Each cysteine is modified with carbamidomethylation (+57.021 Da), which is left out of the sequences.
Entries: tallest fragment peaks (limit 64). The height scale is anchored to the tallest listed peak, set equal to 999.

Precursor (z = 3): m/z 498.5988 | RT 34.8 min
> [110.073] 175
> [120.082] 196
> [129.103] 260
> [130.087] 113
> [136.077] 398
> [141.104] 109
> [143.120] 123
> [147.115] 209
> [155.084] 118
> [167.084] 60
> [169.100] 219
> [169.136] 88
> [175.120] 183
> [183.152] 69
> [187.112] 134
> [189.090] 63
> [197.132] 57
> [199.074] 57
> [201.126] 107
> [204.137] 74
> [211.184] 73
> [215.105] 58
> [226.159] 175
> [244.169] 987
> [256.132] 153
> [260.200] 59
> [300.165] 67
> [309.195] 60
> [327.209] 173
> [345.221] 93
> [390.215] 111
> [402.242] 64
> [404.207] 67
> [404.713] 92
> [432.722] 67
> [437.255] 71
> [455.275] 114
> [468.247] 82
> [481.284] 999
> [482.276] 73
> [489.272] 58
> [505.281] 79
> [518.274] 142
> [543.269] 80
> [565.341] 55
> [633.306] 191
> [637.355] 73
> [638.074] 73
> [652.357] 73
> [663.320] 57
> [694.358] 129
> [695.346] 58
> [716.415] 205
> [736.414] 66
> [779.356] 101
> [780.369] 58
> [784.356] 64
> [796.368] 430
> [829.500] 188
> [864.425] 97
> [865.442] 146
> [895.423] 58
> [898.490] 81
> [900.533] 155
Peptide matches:
1. IADVSIVYDQQSR | 0.99
Formula: C64H104N18O23; Monoisotopic mass: 1492.7522 Da; Error: +15.0 ppm; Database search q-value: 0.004; Cleavage: one end was not made by the enzyme; Order not shown by the fragments: I1-I6, Q11-S12
Ion assignments: 136.08 is Y immonium, 175.12 is y1+, 390.22 is y3+, 468.25 is b5-H2O+, 518.27 is y4+, 633.31 is y5+, 779.36 is y6-NH3+, 796.37 is y6+, 895.42 is y7+

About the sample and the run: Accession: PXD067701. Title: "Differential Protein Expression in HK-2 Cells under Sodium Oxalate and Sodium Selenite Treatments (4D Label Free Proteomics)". The specimen is from Homo sapiens. Recorded for this sample: strain: HK-2; material: cells. Proteolysis was carried out with trypsin. Setup: Q Exactive, HCD.